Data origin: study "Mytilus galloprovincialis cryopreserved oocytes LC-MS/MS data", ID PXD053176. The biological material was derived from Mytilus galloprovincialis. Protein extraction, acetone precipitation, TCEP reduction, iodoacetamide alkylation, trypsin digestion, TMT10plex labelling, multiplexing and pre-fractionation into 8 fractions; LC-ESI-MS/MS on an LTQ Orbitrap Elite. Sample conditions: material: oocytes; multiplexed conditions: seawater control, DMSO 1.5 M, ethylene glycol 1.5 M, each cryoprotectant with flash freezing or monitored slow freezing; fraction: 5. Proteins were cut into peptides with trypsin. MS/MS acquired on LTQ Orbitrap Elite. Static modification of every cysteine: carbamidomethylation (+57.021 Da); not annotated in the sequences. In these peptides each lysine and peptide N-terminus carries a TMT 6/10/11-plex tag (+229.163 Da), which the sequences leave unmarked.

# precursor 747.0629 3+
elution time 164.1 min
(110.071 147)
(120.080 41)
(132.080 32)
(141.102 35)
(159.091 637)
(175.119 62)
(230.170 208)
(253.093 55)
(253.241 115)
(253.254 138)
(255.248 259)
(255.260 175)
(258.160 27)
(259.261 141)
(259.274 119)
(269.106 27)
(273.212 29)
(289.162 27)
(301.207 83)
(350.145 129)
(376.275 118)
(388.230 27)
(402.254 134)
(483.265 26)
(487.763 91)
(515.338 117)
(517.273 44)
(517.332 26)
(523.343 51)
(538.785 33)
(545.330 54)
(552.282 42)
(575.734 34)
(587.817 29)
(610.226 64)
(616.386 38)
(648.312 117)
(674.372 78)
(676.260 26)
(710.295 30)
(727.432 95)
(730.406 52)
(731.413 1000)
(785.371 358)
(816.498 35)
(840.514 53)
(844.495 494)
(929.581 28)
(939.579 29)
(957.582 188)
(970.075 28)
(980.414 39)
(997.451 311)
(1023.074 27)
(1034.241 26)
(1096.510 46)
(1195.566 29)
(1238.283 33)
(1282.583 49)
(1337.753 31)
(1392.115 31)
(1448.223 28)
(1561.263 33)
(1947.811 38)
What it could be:
#1 ATITDLLWVPDHMEVNR	99%
PTMs: only the fixed ones
Precursor mass error: -0.0 ppm
Share of listed intensity explained: 65%
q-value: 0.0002
Protein's organism: Mytilus galloprovincialis
Peak labels: 175.119 (y(1)), 289.162 (y(2)), 388.230 (y(3)), 517.273 (y(4)), 648.312 (y(5)), 785.371 (y(6)), 997.451 (y(8)), 1096.510 (y(9)), 301.207 (b(1)), 402.254 (b(2)), 515.338 (b(3)), 616.386 (b(4)), 731.413 (b(5)), 844.495 (b(6)), 957.582 (b(7)), 273.212 (a(1)), 816.498 (a(6)), 929.581 (a(7)), 253.093 (int(DH)), 269.106 (int(HM)), 350.145 (int(PDH)), 610.226 (int(PDHME)), 110.071 (imm. H), 159.091 (imm. W), 230.170 (intact tag)